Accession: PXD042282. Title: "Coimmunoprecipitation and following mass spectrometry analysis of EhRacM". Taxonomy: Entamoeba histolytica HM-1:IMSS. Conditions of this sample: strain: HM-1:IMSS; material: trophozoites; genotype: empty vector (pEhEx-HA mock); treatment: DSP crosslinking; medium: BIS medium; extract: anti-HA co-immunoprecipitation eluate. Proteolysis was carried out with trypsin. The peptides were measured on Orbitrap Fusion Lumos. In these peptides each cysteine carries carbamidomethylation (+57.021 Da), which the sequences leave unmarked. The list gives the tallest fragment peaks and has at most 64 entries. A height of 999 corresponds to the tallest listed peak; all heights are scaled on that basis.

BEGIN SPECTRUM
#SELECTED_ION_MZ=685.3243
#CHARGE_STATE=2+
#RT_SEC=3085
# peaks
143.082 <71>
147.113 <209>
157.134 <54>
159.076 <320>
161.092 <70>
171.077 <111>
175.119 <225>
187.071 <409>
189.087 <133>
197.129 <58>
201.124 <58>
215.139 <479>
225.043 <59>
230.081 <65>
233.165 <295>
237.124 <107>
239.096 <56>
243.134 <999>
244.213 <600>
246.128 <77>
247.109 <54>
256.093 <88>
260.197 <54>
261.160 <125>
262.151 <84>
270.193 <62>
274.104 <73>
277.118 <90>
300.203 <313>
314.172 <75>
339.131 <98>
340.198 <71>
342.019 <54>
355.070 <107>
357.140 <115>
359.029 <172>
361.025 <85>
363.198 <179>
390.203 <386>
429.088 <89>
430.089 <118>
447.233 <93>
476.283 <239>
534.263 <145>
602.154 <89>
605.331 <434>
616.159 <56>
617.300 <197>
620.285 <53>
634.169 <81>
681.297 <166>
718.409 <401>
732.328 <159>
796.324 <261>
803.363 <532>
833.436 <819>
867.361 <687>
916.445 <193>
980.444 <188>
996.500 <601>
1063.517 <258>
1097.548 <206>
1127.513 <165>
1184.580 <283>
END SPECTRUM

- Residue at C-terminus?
  R = arginine.

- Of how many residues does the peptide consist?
  12 residues.

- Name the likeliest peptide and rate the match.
  LEFIADM(+15.99)SGTNR, probability 99%

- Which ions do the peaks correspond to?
    175.119 y1
  215.139 a2
  243.134 b2
  390.203 b3
  447.233 y4
  534.263 y5
  617.300 y6-CH4SO
  681.297 y6
  732.328 y7-CH4SO
  796.324 y7
  803.363 y8-CH4SO
  867.361 y8
  916.445 y9-CH4SO
  980.444 b9
  1063.517 y10-CH4SO
  1127.513 y10

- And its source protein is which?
  Uncharacterized protein (EHI_035730, B1N2Z1), residues 406 to 417.